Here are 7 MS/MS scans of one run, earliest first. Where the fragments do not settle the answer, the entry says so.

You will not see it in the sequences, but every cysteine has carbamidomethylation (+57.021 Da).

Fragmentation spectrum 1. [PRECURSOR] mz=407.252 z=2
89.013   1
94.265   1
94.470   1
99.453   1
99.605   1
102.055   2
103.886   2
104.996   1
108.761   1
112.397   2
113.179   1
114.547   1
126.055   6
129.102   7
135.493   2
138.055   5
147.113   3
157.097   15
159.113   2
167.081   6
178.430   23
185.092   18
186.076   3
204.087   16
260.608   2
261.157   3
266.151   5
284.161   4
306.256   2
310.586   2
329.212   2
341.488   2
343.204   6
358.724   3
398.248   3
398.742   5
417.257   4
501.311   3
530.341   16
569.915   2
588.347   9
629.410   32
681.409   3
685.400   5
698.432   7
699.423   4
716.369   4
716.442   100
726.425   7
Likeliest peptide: PSVLRGGK
Conf.: 99%
Mods: none; Explained intensity: 64%; Termini: one end was not made by the enzyme; Residues the ladder does not order: none
Interpreted peaks: 716.442 y(7) | 629.410 y(6) | 185.092 b(2) | 530.341 y(5) | 157.097 a(2) | 129.102 y(1)-H2O | 698.432 y(7)-H2O | 167.081 b(2)-H2O | 398.742 precursor-NH3²⁺ | 266.151 b(3)-H2O | 284.161 b(3) | 417.257 y(4) | 147.113 y(1) | 261.157 y(3) | 358.724 y(7)²⁺ | 398.248 precursor-H2O²⁺

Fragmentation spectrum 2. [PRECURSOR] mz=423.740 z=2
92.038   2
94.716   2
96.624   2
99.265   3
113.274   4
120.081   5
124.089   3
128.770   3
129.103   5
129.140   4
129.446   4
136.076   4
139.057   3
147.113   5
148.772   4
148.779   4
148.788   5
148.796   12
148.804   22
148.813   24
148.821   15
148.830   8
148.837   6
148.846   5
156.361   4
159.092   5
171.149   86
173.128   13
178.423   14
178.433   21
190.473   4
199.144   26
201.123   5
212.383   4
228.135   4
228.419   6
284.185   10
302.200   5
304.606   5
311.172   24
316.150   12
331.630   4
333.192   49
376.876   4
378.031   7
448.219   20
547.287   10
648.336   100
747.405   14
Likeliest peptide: VVTVDWK
Conf.: 99%
Mods: none; Explained intensity: 57%; Termini: one end was not made by the enzyme; Residues the ladder does not order: none
Interpreted peaks: 648.336 y(5) | 171.149 a(2) | 333.192 y(2) | 199.144 b(2) | 448.219 y(3) | 747.405 y(6) | 173.128 int VT-CO | 316.150 int TVD | 547.287 y(4) | 147.113 y(1) | 159.092 immonium W | 201.123 int VT | 129.103 y(1)-H2O

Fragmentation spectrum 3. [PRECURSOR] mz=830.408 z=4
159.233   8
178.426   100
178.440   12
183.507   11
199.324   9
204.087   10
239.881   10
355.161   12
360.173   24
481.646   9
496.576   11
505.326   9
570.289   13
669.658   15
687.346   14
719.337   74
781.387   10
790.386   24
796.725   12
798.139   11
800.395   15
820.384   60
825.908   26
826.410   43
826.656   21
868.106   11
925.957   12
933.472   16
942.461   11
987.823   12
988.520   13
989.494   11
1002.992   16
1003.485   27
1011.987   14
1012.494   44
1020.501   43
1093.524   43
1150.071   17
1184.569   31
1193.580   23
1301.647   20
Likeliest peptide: AGVETTTPSKQSNNKYAASSYLSLTPEQW[Dioxidation]K
Conf.: 30%
Interpreted peaks: 719.337 y(5) | 820.384 y(6) | 1093.524 b(21)²⁺ | 1020.501 y(8) | 1184.569 b(23)-H2O²⁺ | 1003.485 b(20)-H2O²⁺ 13C | 825.908 precursor-H2O⁴⁺ | 360.173 y(5)²⁺ | 1193.580 b(23)²⁺ | 1150.071 b(22)²⁺ | 933.472 y(7) | 1002.992 b(20)-H2O²⁺ | 1011.987 b(20)²⁺ | 355.161 int PEQ

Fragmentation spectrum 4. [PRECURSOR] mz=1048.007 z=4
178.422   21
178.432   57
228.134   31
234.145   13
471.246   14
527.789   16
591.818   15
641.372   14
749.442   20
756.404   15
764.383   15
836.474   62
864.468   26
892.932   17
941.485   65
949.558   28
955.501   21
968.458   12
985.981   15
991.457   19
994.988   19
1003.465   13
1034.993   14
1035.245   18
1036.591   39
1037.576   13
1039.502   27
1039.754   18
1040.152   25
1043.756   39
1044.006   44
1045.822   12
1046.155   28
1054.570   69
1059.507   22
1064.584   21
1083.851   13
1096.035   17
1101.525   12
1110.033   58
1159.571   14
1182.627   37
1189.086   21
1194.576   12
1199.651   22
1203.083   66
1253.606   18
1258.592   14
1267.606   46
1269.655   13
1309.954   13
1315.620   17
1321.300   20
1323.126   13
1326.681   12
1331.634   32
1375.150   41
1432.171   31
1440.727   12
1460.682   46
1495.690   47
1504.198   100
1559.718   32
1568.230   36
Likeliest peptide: VQWKVDNALQSGNSQESVTEQDSKDS[Formyl]TYSLSSTLTLSK
Conf.: 35%
Also possible: VQWKVDNALQSGNSQESVTEQDS[Formyl]KDSTYSLSSTLTLSK (confidence 35%); VQWKVDNALQSGNSQESVTEQDSKDST[Formyl]YSLSSTLTLSK (confidence 20%)
The site of the modification is ambiguous.
Interpreted peaks, taking the likeliest candidate: 1504.198 y(28)²⁺ | 1054.570 b(9) | 1203.083 y(22)²⁺ | 941.485 b(8) | 836.474 y(8) | 1110.033 y(20)²⁺ | 1495.690 b(27)²⁺ | 1267.606 y(23)²⁺ | 1460.682 y(27)²⁺ | 1044.006 precursor-NH3⁴⁺ 13C | 1375.150 y(25)²⁺ | 1036.591 y(10) | 1043.756 precursor-NH3⁴⁺ | 1182.627 b(10) | 1568.230 y(29)²⁺ | 1559.718 y(29)-NH3²⁺ | 1331.634 y(24)²⁺ | 1432.171 y(26)²⁺ | 228.134 b(2) | 1046.155 y(29)³⁺ 13C | 949.558 y(9) | 1199.651 y(11) | 1059.507 y(19)²⁺ | 749.442 y(7) | 1321.300 y(36)³⁺ | 994.988 y(18)²⁺ | 892.932 b(16)²⁺ | 527.789 b(9)²⁺ | 985.981 b(18)²⁺ | 591.818 b(10)²⁺ | 756.404 b(6) | 764.383 b(14)²⁺ | 1159.571 y(21)²⁺ | 471.246 b(8)²⁺ | 641.372 b(5) | 1258.592 y(23)-H2O²⁺ | 234.145 y(2) | 1269.655 b(11) | 1323.126 y(24)-NH3²⁺ | 1326.681 b(12) | 1194.576 y(22)-NH3²⁺ | 1101.525 y(20)-NH3²⁺ | 1440.727 b(13) | 1045.822 y(29)³⁺

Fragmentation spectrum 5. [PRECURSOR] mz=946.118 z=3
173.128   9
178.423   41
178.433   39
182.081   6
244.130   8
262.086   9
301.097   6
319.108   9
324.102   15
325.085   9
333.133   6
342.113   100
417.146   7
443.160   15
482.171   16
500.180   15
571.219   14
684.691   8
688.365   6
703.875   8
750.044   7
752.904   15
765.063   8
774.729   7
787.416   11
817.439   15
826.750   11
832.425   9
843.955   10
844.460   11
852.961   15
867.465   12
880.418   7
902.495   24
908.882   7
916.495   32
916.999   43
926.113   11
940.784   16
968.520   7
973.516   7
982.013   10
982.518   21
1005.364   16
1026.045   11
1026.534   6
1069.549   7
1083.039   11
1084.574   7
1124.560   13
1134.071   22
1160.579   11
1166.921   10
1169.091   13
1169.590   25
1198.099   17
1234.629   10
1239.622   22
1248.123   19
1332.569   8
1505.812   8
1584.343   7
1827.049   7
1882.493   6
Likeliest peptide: no confident match

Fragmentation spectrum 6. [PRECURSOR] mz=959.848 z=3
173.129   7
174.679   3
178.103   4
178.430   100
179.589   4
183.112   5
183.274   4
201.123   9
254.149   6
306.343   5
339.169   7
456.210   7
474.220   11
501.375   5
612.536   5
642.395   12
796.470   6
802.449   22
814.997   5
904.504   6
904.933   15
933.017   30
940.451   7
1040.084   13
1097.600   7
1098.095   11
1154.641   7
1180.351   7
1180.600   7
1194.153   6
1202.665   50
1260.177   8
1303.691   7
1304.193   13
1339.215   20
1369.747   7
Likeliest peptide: VTASDPLDTLGSEGALSPGGVAS[Formyl]LLRLPR
Conf.: 15%
Also possible: VTASDPLDTLGSEGALS[Formyl]PGGVASLLRLPR (confidence 15%)
The site of the modification is ambiguous.
Interpreted peaks, taking the likeliest candidate: 1202.665 y(24)²⁺ | 933.017 y(19)²⁺ | 1339.215 y(27)²⁺ | 1304.193 b(27)²⁺ 13C | 1040.084 y(21)²⁺ | 1098.095 y(22)²⁺ 13C | 474.220 b(5) | 201.123 b(2) | 1260.177 y(25)²⁺ | 1097.600 y(22)²⁺ | 1303.691 b(27)²⁺ | 456.210 b(5)-H2O | 173.129 a(2) | 796.470 y(16)²⁺ | 254.149 b(3)-H2O | 1194.153 y(24)-NH3²⁺ | 904.504 y(18)²⁺ | 183.112 b(2)-H2O

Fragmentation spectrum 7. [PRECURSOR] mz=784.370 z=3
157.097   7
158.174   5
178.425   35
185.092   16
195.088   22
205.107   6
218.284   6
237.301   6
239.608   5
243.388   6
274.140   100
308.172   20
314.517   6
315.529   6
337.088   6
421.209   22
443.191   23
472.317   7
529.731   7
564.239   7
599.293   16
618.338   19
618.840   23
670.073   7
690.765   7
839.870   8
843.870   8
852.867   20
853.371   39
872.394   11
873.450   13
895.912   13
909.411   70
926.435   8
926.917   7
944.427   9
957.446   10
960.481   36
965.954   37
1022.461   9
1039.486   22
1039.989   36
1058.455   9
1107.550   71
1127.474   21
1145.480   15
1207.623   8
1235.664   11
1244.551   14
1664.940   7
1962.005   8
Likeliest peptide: not identified

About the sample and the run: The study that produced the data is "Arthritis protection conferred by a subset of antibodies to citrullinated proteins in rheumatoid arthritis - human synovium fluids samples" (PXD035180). Organism: Homo sapiens. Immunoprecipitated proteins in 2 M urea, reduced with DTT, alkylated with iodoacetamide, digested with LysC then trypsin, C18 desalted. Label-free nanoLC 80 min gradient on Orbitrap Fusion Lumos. The sample: material: synovial fluid, immunoprecipitated; clinical group: rheumatoid arthritis. Protein digestion was performed with trypsin. Acquisition details: instrument Orbitrap Fusion Lumos, fragmentation HCD.